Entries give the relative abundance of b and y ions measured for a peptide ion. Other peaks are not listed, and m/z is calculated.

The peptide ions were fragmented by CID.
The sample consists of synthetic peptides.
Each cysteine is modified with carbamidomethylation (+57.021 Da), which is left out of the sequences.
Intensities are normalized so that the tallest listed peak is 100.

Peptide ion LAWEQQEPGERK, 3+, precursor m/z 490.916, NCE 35
185.128 5 b2
293.669 2 y5^2
371.208 1 b3
550.770 10 y9^2
586.331 3 y5
643.810 100 y10^2
679.328 13 y11^2

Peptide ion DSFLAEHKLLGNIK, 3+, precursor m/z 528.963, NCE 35
203.066 7 b2
329.218 4 y6^2
350.135 13 b3
393.266 11 y7^2
431.261 14 y4
461.795 92 y8^2
463.219 11 b4
464.730 5 b8^2
521.272 2 b9^2
534.256 1 b5
544.345 24 y5
561.835 83 y10^2
577.814 8 b10^2
618.377 100 y11^2
657.429 20 y6
663.298 5 b6
691.911 99 y12^2
719.888 4 b13^2
735.427 5 y13^2
785.524 5 y7
800.357 4 b7
922.583 1 y8
928.452 4 b8

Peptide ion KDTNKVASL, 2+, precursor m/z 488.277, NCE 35
219.134 51 y2
244.129 14 b2
290.171 12 y3
343.695 6 b6^2
345.177 4 b3
366.716 1 y7^2
379.214 18 b7^2
389.239 5 y4
422.730 44 b8^2
424.230 3 y8^2
459.220 8 b4
517.334 9 y5
587.315 22 b5
631.377 10 y6
686.383 31 b6
732.425 52 y7
757.420 55 b7
844.452 6 b8
847.452 100 y8